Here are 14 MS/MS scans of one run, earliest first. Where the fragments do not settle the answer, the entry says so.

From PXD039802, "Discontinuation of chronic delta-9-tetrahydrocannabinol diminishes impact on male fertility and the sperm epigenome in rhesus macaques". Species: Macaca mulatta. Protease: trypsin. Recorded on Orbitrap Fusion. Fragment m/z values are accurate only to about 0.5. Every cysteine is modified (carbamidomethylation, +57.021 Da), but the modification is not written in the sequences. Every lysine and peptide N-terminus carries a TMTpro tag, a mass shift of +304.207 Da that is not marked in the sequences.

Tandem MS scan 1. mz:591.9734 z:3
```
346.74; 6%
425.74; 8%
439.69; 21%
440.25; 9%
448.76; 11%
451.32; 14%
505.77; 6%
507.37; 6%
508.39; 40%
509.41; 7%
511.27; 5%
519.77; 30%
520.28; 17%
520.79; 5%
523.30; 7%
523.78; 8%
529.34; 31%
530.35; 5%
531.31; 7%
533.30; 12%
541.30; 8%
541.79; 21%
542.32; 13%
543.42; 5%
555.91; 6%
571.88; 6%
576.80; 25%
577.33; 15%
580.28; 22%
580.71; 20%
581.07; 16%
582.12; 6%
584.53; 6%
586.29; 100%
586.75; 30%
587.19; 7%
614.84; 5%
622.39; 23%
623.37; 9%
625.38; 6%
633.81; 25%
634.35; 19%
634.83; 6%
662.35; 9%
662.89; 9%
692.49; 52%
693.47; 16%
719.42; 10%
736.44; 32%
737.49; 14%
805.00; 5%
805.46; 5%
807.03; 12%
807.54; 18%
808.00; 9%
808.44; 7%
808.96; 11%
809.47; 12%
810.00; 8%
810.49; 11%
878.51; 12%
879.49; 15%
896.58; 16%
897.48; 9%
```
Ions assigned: 451.32: y1 +K, 508.39: y2 +G, 622.39: y3 +N, 736.44: y4 +N, 896.58: y5 +C, 448.76: y5++, 541.79: y6++ +W, 529.34: b2 +SH, 346.74: b3++ +Y, 878.51: b4 +W, 519.77: b5++ +C, 576.80: b6++ +N, 633.81: b7++ +N, 662.35: b8++ +G, 719.42: y4-NH3, 879.49: y5-NH3, 586.29: precursor-H2O+++, 509.41: y2 isotope, 530.35: b2 isotope, 737.49: y4 isotope, 897.48: y5 isotope
Best hit: SHYWCNNGK
Conf.: 99%

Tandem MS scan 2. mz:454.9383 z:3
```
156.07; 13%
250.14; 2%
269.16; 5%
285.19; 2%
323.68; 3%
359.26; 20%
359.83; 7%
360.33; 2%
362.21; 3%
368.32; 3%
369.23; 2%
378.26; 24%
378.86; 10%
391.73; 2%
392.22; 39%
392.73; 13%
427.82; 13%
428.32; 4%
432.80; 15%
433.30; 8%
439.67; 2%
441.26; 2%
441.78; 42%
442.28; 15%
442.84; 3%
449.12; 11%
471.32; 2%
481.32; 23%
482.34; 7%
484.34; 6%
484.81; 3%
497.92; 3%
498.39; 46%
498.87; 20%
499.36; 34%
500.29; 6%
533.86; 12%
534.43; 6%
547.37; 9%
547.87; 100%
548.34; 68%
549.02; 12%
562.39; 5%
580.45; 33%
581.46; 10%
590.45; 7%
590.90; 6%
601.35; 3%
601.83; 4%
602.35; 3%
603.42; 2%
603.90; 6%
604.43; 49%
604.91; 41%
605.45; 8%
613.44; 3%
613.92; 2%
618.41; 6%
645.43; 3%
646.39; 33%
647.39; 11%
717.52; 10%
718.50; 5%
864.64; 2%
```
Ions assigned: 156.07: y1 +H, 269.16: y2 +I, 368.32: y3 +V, 580.45: y5 +VI, 717.52: y6 +H, 359.26: y6++, 362.21: b1 +G, 250.14: b2++ +H, 646.39: b3 +F, 323.68: b3++, 392.22: b4++ +H, 441.78: b5++ +V, 498.39: b6++ +I, 547.87: b7++ +V, 604.43: b8++ +I, 471.32: a2, 618.41: a3, 432.80: y7++ or b5-H2O++, 481.32: y4 or b2-H2O, 449.12: precursor-H2O+++, 581.46: y5 isotope, 647.39: b3 isotope, 718.50: y6 isotope
Best hit: GHFHVIVIH
Conf.: 99%

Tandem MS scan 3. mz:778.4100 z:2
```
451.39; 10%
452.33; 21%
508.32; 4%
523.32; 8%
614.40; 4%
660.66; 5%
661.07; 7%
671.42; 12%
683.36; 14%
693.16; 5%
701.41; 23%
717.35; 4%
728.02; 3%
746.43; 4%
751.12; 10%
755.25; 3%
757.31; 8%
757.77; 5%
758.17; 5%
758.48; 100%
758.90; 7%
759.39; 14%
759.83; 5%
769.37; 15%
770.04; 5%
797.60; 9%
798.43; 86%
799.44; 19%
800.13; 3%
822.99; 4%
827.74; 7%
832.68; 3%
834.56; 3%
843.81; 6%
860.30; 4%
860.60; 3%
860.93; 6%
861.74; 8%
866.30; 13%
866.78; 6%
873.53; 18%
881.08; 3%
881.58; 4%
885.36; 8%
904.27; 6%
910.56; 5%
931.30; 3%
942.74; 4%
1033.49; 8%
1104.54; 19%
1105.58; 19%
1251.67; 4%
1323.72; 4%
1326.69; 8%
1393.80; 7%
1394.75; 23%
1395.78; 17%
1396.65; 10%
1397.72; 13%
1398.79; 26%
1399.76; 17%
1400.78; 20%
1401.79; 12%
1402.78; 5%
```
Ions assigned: 451.39: y1 +K, 614.40: y2 +Y, 671.42: y3 +G, 758.48: y4 +S, 873.53: y5 +N[Deamidated], 1033.49: y6 +C, 1104.54: y7 +A, 452.33: b1 +F, 523.32: b2 +A, 683.36: b3 +C, 798.43: b4 +N[Deamidated], 885.36: b5 +S, 1105.58: b7 +GY, 769.37: precursor-H2O++, 799.44: b4 isotope
Best hit: FACN[Deamidated]SGYK
Conf.: 99%

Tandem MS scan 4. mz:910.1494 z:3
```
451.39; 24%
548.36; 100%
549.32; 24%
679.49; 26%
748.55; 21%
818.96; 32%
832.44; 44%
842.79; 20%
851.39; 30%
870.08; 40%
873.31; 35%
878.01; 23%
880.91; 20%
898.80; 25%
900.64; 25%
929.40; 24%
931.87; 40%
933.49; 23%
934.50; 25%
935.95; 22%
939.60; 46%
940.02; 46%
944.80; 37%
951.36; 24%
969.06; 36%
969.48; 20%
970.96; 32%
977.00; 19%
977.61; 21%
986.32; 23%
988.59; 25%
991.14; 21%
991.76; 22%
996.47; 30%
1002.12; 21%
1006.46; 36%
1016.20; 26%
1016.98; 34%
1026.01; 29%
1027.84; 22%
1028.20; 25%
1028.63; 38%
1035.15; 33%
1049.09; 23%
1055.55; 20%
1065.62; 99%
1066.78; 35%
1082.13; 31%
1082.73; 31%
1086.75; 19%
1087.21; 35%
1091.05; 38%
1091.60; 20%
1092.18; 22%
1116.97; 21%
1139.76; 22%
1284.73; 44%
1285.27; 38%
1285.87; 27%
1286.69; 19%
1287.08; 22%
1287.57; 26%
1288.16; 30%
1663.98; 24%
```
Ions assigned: 451.39: y1 +K, 548.36: y2 +P, 748.55: y4 +SL, 1065.62: y7 +PGY, 939.60: y14++, 679.49: b3 +FVQ, 851.39: b5 +GN[Deamidated], 1663.98: b12, 832.44: b12++, 880.91: b13++ +P, 991.14: b15++ +GY, 1091.05: b17++ +SL, 1139.76: b18++ +P, 934.50: b6-H2O, 900.64: b14-H2O++, 1082.13: b17-H2O++, 549.32: y2 isotope, 1066.78: y7 isotope
Best hit: FVQGN[Deamidated]TVEVSCHPGYSLPK
Conf.: 65%
Alternatives: FVQ[Deamidated]GNTVEVSCHPGYSLPK, 10%

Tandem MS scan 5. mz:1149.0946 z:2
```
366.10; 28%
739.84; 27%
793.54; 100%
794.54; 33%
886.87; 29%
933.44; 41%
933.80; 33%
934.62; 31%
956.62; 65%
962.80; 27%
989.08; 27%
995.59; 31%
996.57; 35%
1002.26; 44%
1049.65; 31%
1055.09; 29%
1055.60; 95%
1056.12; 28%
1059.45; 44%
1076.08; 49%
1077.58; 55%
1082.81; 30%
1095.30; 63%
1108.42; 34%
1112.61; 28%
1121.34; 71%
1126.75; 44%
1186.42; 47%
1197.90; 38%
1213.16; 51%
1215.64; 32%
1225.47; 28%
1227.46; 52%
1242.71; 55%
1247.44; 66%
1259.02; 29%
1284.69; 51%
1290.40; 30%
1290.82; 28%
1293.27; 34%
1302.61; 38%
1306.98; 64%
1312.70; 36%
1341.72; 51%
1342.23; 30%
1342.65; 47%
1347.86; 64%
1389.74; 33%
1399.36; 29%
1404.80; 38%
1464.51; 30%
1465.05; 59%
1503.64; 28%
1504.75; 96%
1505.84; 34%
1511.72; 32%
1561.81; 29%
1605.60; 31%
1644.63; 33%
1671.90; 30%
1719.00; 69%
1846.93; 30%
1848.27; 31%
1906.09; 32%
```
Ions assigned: 793.54: y4, 995.59: y6 +SD, 1082.81: y7 +S, 1242.71: y8 +C, 1341.72: y9 +V, 1511.72: y11 +GI, 1671.90: y12 +C, 1906.09: y14 +SF, 956.62: b6, 1055.60: b7 +V, 1215.64: b8 +C, 1302.61: b9 +S, 1389.74: b10 +S, 1504.75: b11 +D, 1719.00: b13 +TL, 1846.93: b14 +Q, 1284.69: b9-H2O, 794.54: y4 isotope, 1505.84: b11 isotope
Best hit: SSFCGIVCSSDTLQK
Conf.: 99%

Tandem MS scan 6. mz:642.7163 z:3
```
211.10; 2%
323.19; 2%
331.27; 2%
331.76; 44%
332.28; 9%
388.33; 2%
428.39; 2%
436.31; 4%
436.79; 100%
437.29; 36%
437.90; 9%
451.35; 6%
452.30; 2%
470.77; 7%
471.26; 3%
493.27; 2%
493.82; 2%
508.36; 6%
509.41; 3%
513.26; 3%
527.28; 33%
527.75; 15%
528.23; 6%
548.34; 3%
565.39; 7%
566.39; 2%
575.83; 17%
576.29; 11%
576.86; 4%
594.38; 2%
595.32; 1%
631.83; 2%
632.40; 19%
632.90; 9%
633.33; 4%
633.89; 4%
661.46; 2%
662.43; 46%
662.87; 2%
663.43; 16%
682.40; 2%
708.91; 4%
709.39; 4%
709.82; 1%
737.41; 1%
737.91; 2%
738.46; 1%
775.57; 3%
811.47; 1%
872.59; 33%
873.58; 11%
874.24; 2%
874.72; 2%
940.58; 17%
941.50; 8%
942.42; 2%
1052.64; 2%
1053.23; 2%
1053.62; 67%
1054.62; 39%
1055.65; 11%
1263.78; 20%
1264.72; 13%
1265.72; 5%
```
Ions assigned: 451.35: y1 +K, 565.39: y2 +N, 662.43: y3 +P, 331.76: y3++, 775.57: y4 +L, 872.59: y5 +P, 436.79: y5++, 682.40: b3 +ITY, 811.47: b4 +E, 940.58: b5 +E, 470.77: b5++, 1053.62: b6 +I, 527.28: b6++, 575.83: b7++ +P, 1263.78: b8 +L, 632.40: b8++, 548.34: y2-NH3, 452.30: y1 isotope, 566.39: y2 isotope, 873.58: y5 isotope, 941.50: b5 isotope, 1054.62: b6 isotope, 1264.72: b8 isotope
Best hit: ITYEEIPLPNK with an M+1 precursor
Conf.: 99%

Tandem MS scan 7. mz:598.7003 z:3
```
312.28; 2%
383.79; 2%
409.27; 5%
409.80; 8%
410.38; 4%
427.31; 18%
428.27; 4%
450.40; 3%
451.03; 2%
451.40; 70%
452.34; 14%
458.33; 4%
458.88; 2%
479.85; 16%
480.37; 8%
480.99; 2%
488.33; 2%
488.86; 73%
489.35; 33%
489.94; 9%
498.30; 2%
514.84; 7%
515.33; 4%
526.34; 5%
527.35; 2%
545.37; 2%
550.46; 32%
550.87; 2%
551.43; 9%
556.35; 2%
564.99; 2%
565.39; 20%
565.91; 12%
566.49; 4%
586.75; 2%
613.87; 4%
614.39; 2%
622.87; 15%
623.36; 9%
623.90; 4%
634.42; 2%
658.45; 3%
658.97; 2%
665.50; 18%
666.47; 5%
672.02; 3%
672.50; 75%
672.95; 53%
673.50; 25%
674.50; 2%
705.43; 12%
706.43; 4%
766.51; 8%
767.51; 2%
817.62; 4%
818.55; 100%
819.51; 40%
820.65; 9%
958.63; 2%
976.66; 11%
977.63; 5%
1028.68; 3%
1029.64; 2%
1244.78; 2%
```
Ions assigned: 451.40: y1 +K, 550.46: y2 +V, 665.50: y3 +D, 766.51: y4 +T, 383.79: y4++, 976.66: y6 +PL, 488.86: y6++, 634.42: b3 +N[Deamidated]TL, 705.43: b4 +A, 818.55: b5 +I, 409.80: b5++, 458.33: b6++ +P, 1028.68: b7 +L, 514.84: b7++, 565.39: b8++ +T, 1244.78: b9 +D, 622.87: b9++, 672.50: b10++ +V, 958.63: y6-H2O, 479.85: y6-H2O++, 613.87: b9-H2O++, 452.34: y1 isotope, 666.47: y3 isotope, 706.43: b4 isotope, 767.51: y4 isotope, 819.51: b5 isotope, 977.63: y6 isotope, 1029.64: b7 isotope
Best hit: N[Deamidated]TLAIPLTDVK
Conf.: 95%

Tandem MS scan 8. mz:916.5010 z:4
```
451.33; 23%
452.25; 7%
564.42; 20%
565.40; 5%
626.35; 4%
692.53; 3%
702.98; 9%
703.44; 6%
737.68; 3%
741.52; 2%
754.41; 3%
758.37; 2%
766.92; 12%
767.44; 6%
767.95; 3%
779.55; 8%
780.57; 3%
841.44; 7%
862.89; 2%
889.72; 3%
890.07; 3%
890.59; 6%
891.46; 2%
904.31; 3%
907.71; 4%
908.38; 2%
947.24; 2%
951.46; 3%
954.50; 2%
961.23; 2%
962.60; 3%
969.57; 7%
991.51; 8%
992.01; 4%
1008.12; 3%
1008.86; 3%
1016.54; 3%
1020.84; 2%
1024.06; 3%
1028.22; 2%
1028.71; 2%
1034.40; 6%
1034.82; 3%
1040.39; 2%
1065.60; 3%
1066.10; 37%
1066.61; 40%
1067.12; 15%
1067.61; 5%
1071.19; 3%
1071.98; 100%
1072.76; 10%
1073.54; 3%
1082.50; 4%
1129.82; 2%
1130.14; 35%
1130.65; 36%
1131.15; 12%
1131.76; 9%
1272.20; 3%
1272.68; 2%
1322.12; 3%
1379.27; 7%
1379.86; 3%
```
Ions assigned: 451.33: y1 +K, 564.42: y2 +I, 692.53: y3 +Q, 779.55: y4 +S, 907.71: y5 +Q, 1020.84: y6 +I, 702.98: y10++, 766.92: y11++ +Q, 1028.71: y16++, 1071.98: y17++ +S, 1016.54: b17++, 1066.10: b18++ +V, 1130.14: b19++ +Q, 452.25: y1 isotope, 565.40: y2 isotope, 780.57: y4 isotope
Best hit: SLESLGISSLQTSEHGTVQPGETIQSQIK
Conf.: 90%

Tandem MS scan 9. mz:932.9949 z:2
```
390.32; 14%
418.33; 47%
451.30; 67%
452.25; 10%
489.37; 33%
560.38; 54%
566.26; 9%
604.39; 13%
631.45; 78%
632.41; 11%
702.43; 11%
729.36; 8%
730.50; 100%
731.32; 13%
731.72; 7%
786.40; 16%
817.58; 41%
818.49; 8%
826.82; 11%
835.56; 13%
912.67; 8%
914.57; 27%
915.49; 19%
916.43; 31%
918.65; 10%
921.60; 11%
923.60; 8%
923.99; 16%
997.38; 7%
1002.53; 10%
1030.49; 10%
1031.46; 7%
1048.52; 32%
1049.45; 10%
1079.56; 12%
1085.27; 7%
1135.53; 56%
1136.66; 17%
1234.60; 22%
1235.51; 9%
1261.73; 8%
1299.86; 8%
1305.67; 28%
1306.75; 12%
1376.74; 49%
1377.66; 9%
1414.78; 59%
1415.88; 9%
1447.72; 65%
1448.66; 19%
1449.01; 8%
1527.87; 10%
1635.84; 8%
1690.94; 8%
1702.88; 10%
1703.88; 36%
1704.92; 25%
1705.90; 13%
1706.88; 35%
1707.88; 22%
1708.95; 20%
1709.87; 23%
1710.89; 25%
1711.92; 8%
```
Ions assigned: 451.30: y3 +LYR, 566.26: y4 +D, 729.36: y5 +Y, 786.40: y6 +G, 1048.52: y8 +N[Deamidated]F, 1135.53: y9 +S, 1234.60: y10 +V, 1305.67: y11 +A, 1376.74: y12 +A, 1447.72: y13 +A, 418.33: b1 +L, 489.37: b2 +A, 560.38: b3 +A, 631.45: b4 +A, 730.50: b5 +V, 817.58: b6 +S, 1079.56: b8 +N[Deamidated]F, 1299.86: b10 +GY, 1414.78: b11 +D, 1527.87: b12 +L, 1690.94: b13 +Y, 916.43: y7-NH3, 1030.49: y8-H2O, 914.57: b7-H2O, 390.32: a1, 702.43: a5, 923.99: precursor-H2O++, 452.25: y3 isotope, 632.41: b4 isotope, 731.32: b5 isotope, 818.49: b6 isotope, 1049.45: y8 isotope, 1235.51: y10 isotope, 1306.75: y11 isotope, 1377.66: y12 isotope, 1415.88: b11 isotope, 1448.66: y13 isotope
Best hit: LAAAVSN[Deamidated]FGYDLYR
Conf.: 95%

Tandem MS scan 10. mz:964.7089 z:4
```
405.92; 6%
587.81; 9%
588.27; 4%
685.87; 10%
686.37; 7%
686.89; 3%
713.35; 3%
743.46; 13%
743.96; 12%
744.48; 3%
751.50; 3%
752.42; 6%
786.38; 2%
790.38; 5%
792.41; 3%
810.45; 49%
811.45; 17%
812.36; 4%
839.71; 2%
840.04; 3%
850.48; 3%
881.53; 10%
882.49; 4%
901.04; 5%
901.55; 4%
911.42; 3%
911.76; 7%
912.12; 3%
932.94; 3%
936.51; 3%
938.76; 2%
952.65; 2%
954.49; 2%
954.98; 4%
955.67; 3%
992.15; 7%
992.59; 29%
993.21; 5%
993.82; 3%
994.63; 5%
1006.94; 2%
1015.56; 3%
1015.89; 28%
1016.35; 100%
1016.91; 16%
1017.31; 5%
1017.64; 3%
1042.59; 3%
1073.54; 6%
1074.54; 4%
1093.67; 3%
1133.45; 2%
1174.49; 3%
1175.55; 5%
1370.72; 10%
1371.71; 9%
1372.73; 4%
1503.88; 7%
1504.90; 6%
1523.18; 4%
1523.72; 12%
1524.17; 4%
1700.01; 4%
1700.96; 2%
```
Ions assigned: 713.35: y7, 810.45: y8 +P, 881.53: y9 +A, 994.63: y10 +L, 1042.59: b6, 992.59: b22+++, 1523.18: b23++ +A, 792.41: y8-H2O, 1015.89: b23+++ or y19-H2O++, 811.45: y8 isotope, 882.49: y9 isotope
Best hit: CYEDGIFFYHLGCHQWVSGAELAPPGTPEGR with an M+1 precursor
Conf.: 85%

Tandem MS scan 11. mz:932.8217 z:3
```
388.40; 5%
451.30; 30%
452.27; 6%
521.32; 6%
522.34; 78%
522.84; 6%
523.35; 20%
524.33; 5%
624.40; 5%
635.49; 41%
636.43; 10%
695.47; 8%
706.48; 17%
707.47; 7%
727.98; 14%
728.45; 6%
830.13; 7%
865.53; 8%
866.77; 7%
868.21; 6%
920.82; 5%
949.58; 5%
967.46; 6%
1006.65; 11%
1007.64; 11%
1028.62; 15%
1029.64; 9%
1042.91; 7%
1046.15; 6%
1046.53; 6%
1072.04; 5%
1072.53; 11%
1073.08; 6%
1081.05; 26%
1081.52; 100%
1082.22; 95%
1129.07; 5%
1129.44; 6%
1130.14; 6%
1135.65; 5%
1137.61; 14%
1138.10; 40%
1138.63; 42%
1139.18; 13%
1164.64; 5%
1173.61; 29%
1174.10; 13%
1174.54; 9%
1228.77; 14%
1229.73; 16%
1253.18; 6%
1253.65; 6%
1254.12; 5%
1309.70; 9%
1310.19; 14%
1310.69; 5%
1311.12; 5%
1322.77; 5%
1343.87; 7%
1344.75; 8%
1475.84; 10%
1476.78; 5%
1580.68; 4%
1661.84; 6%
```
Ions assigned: 451.30: y1 +K, 522.34: y2 +A, 635.49: y3 +I, 706.48: y4 +A, 949.58: y6 +DQ, 1006.65: y7 +G, 1135.65: y8 +E, 624.40: b3 +ATF, 695.47: b4 +A, 865.53: b6 +GL, 1028.62: b7 +Y, 1228.77: b9 +SL, 1343.87: b10 +D, 1081.05: b18++, 1137.61: b19++ +I, 1072.04: b18-H2O++, 452.27: y1 isotope, 636.43: y3 isotope, 707.47: y4 isotope, 1029.64: b7 isotope
Best hit: ATFAGLYSLDMGEEGDQAIAK with an M+1 precursor
Conf.: 60%

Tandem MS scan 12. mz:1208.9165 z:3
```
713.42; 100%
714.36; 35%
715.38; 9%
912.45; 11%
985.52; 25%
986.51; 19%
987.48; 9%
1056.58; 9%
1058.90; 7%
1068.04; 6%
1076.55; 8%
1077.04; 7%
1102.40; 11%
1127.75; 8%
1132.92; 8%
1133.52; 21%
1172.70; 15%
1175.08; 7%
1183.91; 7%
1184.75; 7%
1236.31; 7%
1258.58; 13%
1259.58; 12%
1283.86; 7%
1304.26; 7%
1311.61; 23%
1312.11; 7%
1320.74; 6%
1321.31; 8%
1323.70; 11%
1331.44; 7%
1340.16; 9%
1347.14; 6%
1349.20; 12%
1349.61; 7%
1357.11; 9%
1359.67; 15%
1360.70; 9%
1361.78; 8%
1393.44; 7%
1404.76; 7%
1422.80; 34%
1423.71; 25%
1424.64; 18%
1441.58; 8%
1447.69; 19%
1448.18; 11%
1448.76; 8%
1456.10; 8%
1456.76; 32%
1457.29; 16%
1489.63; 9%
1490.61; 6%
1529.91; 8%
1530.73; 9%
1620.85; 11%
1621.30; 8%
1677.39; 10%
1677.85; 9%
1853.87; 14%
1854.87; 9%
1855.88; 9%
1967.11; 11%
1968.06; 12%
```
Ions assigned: 713.42: y6, 985.52: y9 +GSQ, 1258.58: y11 +SW, 1359.67: y12 +T, 1529.91: y14 +GI, 1102.40: y20++, 1357.11: y26++, 912.45: b6, 1056.58: b8 +SG, 1323.70: b11 +GPL, 1422.80: b12 +V, 1853.87: b16, 1077.04: b19++ +LQ[Deamidated]G, 1133.52: b20++ +I, 1320.74: b23++ +TSW, 1349.20: b24++ +G, 1456.76: b26++ +SQ, 1620.85: b29++ +PCA, 1677.39: b30++ +L, 1404.76: b12-H2O, 1068.04: b19-H2O++, 1175.08: b21-H2O++, 1311.61: b23-H2O++, 1340.16: b24-H2O++, 1447.69: b26-H2O++, 714.36: y6 isotope, 986.51: y9 isotope, 1259.58: y11 isotope, 1360.70: y12 isotope, 1423.71: b12 isotope, 1530.73: y14 isotope, 1854.87: b16 isotope
Best hit: STCSGDSGGPLVCDGVLQ[Deamidated]GITSWGSQPCALPR
Conf.: 40%
Alternatives: STCSGDSGGPLVCDGVLQGITSWGSQPCALPR with an M+1 precursor, 25%; STCSGDSGGPLVCDGVLQGITSWGSQ[Deamidated]PCALPR, 15%

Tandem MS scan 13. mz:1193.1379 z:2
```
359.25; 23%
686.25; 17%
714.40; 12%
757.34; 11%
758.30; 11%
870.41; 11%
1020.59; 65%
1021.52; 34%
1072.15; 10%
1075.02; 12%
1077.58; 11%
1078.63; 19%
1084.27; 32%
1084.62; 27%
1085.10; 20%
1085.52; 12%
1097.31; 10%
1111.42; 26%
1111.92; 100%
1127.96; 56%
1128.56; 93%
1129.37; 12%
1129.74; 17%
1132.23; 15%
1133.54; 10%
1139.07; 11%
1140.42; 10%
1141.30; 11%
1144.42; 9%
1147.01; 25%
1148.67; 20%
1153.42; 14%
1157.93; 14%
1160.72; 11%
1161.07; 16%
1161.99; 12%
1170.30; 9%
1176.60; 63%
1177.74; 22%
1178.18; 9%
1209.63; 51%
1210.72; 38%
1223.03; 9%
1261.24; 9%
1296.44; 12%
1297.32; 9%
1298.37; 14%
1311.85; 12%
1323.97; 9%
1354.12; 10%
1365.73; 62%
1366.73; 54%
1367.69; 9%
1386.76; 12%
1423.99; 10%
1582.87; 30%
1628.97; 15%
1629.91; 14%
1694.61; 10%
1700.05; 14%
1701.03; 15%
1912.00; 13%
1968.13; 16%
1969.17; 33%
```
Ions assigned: 359.25: y3 +PSR, 686.25: y6 +PDD, 757.34: y7 +A, 870.41: y8 +I, 1209.63: y11 +PIE, 1365.73: y13 +GV, 1968.13: y18, 1020.59: b6, 1077.58: b7 +G, 1176.60: b8 +V, 1386.76: b10 +PI, 1628.97: b12 +EI, 1700.05: b13 +A, 1912.00: b15 +PD, 1148.67: a8, 1021.52: b6 isotope, 1177.74: b8 isotope, 1210.72: y11 isotope, 1366.73: y13 isotope, 1629.91: b12 isotope, 1701.03: b13 isotope
Best hit: ISWLTN[Deamidated]GVPIEIAPDDPSR
Conf.: 98%

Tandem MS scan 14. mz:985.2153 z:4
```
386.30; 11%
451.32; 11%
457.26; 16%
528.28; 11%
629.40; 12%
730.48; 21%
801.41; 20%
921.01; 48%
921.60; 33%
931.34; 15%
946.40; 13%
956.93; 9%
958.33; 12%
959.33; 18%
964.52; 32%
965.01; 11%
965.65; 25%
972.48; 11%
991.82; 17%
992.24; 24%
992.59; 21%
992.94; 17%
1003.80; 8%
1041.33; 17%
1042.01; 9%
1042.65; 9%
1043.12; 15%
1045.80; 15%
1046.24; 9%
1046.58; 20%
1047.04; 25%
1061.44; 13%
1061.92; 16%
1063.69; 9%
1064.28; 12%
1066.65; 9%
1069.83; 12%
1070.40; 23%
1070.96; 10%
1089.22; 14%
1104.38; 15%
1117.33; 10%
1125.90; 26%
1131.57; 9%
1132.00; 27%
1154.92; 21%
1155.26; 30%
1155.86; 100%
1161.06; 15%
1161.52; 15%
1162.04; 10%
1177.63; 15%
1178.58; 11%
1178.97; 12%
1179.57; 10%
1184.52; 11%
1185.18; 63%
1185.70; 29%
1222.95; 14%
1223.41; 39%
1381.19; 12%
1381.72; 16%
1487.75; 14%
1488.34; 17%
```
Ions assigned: 386.30: y3 +NPR, 457.26: y4 +A, 528.28: y5 +A, 629.40: y6 +T, 730.48: y7 +T, 801.41: y8 +A, 964.52: y9 +Y, 1063.69: y10 +V, 1177.63: y11 +N, 991.82: y18++, 1104.38: b16++, 1161.06: b17++ +L, 1381.19: b21++, 1487.75: b23++ +NV, 946.40: y9-H2O, 1046.58: y10-NH3, 1178.58: y11 isotope
Best hit: MVFYIEACESGSMM[Oxidation]NHLPDN[Deamidated]INVYATTAANPR
Conf.: 25%
Alternatives: MVFYIEACESGSM[Oxidation]MNHLPDN[Deamidated]INVYATTAANPR, 25%; MVFYIEACESGSM[Oxidation]MNHLPDNIN[Deamidated]VYATTAANPR, 10%; MVFYIEACESGSM[Oxidation]MN[Deamidated]HLPDNINVYATTAANPR, 10%